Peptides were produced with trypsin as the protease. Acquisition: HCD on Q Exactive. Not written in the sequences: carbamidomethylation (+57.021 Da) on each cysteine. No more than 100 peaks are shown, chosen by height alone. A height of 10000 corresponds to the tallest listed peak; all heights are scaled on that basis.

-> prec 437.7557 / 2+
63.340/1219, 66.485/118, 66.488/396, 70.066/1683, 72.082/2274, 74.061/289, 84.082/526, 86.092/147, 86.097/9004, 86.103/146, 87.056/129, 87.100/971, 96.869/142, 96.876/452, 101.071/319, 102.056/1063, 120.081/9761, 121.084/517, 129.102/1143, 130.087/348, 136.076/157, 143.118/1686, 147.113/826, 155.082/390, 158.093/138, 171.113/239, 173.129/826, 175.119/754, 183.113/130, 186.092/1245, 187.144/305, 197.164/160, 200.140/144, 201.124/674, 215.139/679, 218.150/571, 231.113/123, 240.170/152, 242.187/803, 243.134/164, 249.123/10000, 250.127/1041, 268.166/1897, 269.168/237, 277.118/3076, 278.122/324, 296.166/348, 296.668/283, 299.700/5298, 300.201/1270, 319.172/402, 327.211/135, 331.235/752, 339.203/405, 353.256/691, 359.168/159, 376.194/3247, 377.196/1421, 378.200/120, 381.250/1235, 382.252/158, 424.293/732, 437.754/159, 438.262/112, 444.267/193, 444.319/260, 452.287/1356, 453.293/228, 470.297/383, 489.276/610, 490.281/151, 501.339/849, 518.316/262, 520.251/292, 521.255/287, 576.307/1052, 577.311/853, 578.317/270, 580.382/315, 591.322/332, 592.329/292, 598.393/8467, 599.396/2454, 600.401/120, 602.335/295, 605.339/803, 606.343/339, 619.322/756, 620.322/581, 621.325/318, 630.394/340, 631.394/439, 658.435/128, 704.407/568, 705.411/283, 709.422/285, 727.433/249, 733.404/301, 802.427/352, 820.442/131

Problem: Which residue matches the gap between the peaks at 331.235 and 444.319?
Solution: The spacing comes out at 113.084. That corresponds to leucine or isoleucine (L/I), residue mass 113.084.

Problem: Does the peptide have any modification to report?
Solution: No.

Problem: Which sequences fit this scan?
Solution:
* FEPGLLAK: near certain, 99%

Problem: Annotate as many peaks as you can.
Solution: y_1 = 147.113; y_2 = 218.150; y_3 = 331.235; y_4 = 444.319; y_5 = 501.339; y_6 = 598.393; y_6^2 = 299.700; y_7 = 727.433; b_2 = 277.118; y_1-18 = 129.102; y_1-17 = 130.087; y_2-18 = 200.140; y_2-17 = 201.124; y_7-18 = 709.422; a_2 = 249.123; parent^2 = 437.754; internal-GL-28 = 143.118; internal-PG = 155.082; internal-GL = 171.113; internal-PGL = 268.166; internal-PGLL = 381.250; internal-PGLLA = 452.287; imm(P) = 70.066; imm(K-17) = 84.082; imm(L/I) = 86.097; imm(E) = 102.056; imm(F) = 120.081; imm(L/I)+i = 87.100; imm(F)+i = 121.084; a_2+i = 250.127; internal-PGL+i = 269.168; b_2+i = 278.122; y_6^2+i = 300.201; internal-PGLL+i = 382.252; internal-PGLLA+i = 453.293; y_6+i = 599.396; y_6+2i = 600.401